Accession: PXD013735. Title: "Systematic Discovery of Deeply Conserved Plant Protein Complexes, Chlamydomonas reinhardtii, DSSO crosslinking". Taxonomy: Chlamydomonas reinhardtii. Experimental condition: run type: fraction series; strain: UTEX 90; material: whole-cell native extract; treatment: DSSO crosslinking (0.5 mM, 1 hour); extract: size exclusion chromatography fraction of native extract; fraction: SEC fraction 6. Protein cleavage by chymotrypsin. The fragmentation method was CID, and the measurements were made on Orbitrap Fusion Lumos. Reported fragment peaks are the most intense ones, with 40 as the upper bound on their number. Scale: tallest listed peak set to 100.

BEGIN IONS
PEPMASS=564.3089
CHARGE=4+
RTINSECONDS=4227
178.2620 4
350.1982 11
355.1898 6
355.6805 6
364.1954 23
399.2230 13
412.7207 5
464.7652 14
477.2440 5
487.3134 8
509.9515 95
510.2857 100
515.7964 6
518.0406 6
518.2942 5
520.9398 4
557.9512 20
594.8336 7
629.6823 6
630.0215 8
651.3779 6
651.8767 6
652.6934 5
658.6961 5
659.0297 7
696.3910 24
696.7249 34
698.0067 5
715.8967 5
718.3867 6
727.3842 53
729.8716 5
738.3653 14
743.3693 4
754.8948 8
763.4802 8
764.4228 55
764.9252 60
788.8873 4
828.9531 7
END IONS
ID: AGNRVTGAPELDAALADKIKPF - tentative, 60%; alternatively something unlisted - tentative, 40%
Precursor neutral mass: 2253.206 Da
Fragment annotation:
| m/z | ion |
|---|---|
| 355.1898 | b8-H2O++ |
| 355.6805 | b8-NH3++ |
| 364.1954 | b8++ |
| 412.7207 | b9++ |
| 477.2440 | b10++ |
| 509.9515 | y14+++ |
| 510.2857 | y14+++ 13C |
| 594.8336 | y11++ |
| 651.3779 | y12++ |
| 651.8767 | y12++ 13C |
| 715.8967 | y13++ |
| 727.3842 | b8+ |
| 764.4228 | y14++ |
| 764.9252 | y14++ 13C |